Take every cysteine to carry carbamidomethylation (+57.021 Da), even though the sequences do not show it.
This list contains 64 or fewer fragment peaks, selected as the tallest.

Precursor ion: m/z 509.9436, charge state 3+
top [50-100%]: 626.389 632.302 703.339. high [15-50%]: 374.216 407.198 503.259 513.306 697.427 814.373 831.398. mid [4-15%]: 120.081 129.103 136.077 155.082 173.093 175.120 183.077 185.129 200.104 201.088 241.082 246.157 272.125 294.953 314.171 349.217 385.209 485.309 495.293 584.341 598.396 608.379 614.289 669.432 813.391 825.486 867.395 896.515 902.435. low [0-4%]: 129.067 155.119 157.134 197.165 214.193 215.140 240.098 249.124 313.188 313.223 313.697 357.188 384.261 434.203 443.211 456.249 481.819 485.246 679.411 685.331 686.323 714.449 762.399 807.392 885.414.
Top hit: KIAAEIAQAEEQAR
Match probability: 99%
Also possible: -
Molecular formula: C64H110N20O23; Theoretical neutral mass: 1526.8053 Da; Protein: SWI/SNF-related matrix-associated actin-dependent regulator of chromatin subfamily E member 1 (SMARCE1, Q969G3); Residues: 284-297; Protein's organism: Homo sapiens; Measured neutral mass: 1526.809 Da; Order taken from the database: K1-A3
Matched peaks:
m/z 175.120: y1 +R
m/z 246.157: y2 +A
m/z 374.216: y3 +Q
m/z 503.259: y4 +E
m/z 632.302: y5 +E
m/z 703.339: y6 +A
m/z 831.398: y7 +Q
m/z 902.435: y8 +A
m/z 313.223: b3 +KIA
m/z 384.261: b4 +A
m/z 513.306: b5 +E
m/z 626.389: b6 +I
m/z 313.697: b6^2+
m/z 697.427: b7 +A
m/z 349.217: b7^2+
m/z 825.486: b8 +Q
m/z 896.515: b9 +A
m/z 357.188: y3-NH3
m/z 485.246: y4-H2O
m/z 614.289: y5-H2O
m/z 685.331: y6-H2O
m/z 813.391: y7-H2O
m/z 814.373: y7-NH3
m/z 407.198: y7-H2O^2+
m/z 885.414: y8-NH3
m/z 443.211: y8-NH3^2+
m/z 495.293: b5-H2O
m/z 608.379: b6-H2O
m/z 679.411: b7-H2O
m/z 214.193: a2
m/z 485.309: a5
m/z 598.396: a6
m/z 669.432: a7
m/z 157.134: int IA-CO
m/z 173.093: int AE-CO
m/z 183.077: int AE-H2O
m/z 185.129: int IA
m/z 200.104: int AQ
m/z 201.088: int AE
m/z 272.125: int AAE
m/z 313.188: int IAQ
m/z 314.171: int AEI
m/z 385.209: int IAAE

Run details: In terms of species, the sample is from Homo sapiens. Spectra were acquired by HCD fragmentation.